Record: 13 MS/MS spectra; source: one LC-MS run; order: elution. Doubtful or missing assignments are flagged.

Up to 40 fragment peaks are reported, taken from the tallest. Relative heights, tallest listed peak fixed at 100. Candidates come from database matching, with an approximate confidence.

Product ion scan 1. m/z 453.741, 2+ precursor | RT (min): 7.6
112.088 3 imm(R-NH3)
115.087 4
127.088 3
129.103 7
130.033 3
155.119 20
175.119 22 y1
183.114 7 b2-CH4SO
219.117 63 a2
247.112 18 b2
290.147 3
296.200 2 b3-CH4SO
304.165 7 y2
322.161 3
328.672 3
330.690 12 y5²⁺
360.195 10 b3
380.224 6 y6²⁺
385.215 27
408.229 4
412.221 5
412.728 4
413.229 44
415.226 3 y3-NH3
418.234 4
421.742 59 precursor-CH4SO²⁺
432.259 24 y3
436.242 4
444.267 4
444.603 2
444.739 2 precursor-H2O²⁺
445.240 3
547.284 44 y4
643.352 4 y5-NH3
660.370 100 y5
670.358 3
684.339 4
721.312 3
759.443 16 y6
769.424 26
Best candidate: M(+15.99)VLDKER (99%)
Modified residues: oxidation on M1
Matched intensity: 69%
Bond coverage: 6 of 6

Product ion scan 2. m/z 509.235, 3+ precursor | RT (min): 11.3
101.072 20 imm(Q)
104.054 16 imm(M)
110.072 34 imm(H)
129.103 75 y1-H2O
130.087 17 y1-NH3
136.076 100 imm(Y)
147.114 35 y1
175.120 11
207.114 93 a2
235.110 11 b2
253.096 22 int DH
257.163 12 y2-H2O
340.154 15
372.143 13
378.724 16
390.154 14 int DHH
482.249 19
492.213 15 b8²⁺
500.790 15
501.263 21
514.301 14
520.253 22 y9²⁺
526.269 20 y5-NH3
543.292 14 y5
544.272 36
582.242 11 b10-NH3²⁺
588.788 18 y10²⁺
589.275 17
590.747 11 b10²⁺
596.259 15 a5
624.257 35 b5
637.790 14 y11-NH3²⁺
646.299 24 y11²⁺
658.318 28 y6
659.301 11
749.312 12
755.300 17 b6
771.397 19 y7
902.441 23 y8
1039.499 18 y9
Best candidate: AYDHHMLDQS(-18.01)AQK (80%); or AYDHHMLD(-18.01)QSAQK (5%)

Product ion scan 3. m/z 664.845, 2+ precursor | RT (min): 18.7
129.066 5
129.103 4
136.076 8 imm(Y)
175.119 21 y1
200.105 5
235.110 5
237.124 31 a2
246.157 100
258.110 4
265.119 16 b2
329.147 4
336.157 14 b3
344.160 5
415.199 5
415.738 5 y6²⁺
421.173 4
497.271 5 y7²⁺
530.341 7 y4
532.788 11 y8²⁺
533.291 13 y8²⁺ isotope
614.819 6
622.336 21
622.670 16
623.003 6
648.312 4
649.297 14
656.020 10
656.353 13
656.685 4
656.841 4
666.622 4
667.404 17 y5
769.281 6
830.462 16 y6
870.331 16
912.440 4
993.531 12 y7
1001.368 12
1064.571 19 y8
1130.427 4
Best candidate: TYAYYHQVKR (99%)
Modified residues: none
Matched intensity: 41%
Bond coverage: 6 of 9

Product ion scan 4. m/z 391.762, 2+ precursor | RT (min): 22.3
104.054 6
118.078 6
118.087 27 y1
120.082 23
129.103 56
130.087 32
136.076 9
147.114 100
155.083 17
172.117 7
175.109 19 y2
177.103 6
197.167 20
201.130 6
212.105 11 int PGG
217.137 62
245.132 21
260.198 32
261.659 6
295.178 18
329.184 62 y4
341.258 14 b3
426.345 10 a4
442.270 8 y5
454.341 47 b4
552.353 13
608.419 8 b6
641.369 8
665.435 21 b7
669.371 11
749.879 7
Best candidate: KVIIPGGV (95%)
Modified residues: none
Matched intensity: 33%
Bond coverage: 4 of 7

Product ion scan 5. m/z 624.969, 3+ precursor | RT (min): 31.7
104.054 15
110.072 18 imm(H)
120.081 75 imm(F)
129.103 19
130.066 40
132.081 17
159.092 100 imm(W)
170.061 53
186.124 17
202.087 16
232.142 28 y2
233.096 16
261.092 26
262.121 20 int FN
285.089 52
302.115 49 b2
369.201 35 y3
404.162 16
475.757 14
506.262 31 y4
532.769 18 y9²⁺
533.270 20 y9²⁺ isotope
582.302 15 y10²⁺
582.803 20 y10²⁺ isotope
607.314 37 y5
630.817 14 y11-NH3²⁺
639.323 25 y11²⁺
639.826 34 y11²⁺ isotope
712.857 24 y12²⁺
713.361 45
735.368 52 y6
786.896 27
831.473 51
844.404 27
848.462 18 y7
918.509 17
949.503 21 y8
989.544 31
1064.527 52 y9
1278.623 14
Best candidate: WDFFNVDTIQTHHGR (99%)
Modified residues: none
Matched intensity: 58%
Bond coverage: 12 of 14

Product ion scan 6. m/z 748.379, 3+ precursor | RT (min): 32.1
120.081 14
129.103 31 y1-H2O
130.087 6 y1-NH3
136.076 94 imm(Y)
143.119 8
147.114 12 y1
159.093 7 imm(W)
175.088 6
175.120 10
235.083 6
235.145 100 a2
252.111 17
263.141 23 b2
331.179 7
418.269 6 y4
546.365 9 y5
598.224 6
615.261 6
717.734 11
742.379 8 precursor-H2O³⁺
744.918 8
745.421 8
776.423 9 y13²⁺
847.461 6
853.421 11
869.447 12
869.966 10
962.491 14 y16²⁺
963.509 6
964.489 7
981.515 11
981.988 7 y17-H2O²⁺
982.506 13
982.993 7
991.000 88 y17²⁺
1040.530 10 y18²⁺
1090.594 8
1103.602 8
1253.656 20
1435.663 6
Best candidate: YVGGEWNTIYK(+27.99)DWGKTAVK (15%); or YVGGEWNT(+27.99)IYKDWGKTAVK (15%)

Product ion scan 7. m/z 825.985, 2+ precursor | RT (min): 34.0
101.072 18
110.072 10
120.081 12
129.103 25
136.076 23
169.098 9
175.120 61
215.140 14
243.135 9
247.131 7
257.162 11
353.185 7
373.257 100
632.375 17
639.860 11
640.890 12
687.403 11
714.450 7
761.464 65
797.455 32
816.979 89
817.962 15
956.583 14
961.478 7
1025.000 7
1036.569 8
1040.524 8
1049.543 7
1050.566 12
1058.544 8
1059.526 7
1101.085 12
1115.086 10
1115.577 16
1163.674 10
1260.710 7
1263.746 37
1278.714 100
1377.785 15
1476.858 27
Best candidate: unknown

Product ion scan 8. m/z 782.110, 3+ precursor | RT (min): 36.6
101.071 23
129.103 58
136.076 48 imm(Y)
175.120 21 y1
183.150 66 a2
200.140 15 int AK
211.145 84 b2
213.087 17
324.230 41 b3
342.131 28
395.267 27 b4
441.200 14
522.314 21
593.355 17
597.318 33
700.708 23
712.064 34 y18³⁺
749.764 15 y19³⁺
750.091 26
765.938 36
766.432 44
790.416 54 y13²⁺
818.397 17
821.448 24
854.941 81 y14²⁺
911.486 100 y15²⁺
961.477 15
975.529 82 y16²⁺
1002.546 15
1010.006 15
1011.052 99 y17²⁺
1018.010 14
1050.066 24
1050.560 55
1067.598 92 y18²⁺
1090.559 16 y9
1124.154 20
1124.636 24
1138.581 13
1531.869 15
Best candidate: PLLAKIEGIYRPILEENGYR (90%)
Modified residues: none
Matched intensity: 60%
Bond coverage: 9 of 19

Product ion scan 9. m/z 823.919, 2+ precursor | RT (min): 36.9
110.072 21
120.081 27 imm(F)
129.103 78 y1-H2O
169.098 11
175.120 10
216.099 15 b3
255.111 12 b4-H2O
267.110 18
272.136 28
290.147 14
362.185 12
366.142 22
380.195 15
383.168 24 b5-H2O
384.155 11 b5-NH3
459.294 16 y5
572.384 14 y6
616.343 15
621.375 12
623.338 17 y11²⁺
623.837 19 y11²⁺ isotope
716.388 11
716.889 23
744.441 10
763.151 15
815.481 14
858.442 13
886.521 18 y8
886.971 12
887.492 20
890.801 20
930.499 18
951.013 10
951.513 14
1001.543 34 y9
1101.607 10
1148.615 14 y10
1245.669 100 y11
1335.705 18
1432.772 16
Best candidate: GGTGQPFDWQLAAGLK as its M+1 isotope (65%); or GGTGQ(+0.98)PFDWQLAAGLK (20%)

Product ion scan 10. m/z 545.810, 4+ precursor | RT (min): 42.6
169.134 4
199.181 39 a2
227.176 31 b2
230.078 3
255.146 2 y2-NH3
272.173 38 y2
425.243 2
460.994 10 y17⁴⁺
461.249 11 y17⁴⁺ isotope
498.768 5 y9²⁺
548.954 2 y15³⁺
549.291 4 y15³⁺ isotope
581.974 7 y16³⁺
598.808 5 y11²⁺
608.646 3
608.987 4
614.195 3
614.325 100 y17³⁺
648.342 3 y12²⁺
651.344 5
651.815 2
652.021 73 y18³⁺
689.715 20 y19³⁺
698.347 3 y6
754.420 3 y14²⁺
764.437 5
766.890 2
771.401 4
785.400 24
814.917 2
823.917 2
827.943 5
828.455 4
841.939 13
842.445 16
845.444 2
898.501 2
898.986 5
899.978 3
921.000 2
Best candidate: LLLPVDLVVAEAARPEAEPR plus a sodium ion in place of a proton (+21.982 Da), site not determined (90%)

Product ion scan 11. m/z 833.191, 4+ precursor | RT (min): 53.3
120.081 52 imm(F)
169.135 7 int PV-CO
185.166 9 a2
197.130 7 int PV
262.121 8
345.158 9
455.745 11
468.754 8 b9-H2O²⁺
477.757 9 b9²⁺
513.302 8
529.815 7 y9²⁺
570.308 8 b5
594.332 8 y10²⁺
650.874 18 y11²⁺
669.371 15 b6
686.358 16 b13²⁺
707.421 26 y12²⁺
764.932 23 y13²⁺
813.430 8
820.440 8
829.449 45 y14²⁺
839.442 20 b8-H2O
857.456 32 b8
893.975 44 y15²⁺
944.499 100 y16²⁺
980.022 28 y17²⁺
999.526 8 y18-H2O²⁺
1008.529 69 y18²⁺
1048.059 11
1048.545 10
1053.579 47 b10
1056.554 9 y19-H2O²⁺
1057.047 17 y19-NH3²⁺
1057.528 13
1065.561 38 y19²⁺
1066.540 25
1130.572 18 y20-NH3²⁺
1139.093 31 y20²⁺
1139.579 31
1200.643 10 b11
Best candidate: VLGYHVSTPVFNGATEEDILEFLE(+14.02)K(+14.02)AGLPR (40%); or VLGYHVSTPVFNGATEEDILE(+14.02)FLE(+14.02)KAGLPR (20%); or VLGYHVSTPVFNGATEEDILE(+14.02)FLEK(+14.02)AGLPR (15%)

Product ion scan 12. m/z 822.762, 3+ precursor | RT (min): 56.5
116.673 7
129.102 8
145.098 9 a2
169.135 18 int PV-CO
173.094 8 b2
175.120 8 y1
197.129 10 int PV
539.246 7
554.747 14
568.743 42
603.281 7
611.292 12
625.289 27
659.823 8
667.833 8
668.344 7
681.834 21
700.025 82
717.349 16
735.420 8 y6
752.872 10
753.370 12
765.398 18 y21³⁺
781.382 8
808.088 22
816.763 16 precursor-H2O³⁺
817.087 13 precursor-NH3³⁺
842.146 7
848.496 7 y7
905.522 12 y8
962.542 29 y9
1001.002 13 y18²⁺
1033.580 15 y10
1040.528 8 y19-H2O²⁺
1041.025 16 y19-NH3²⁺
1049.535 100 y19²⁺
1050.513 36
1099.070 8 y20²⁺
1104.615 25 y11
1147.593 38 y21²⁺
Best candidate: ATPVPPFMQEIIAAGGLINYVAR and a potassium ion in place of a proton (+37.956 Da), position not fixed by the fragments (90%)

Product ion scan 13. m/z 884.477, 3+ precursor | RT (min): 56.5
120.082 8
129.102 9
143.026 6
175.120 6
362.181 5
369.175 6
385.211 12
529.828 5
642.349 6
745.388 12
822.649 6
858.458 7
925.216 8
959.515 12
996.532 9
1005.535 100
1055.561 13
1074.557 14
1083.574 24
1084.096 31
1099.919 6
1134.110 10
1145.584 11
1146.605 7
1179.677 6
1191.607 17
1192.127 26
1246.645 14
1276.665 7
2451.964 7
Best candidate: unidentified

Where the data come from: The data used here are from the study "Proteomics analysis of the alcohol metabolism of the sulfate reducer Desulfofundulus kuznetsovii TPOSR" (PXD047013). Sample: Desulfofundulus sp. TPOSR. The study asks which enzymes a newly isolated thermophilic sulfate reducer uses to oxidise methanol, since its methyl transferase operon is incomplete. Cells were grown with sulfate and methanol, ethanol or lactate as electron donor, in medium with or without cobalt and vitamin B12, and whole-cell proteomes were compared by label-free quantification. Sample conditions: strain: TPOSR (DSM 110707); genome: GCF_011393055.1; material: cells; treatment: lactate (20 mM) as electron donor; time: mid-exponential phase. The digest was prepared with trypsin. Peptides were fragmented with HCD and the spectra were recorded on Orbitrap Exploris 480.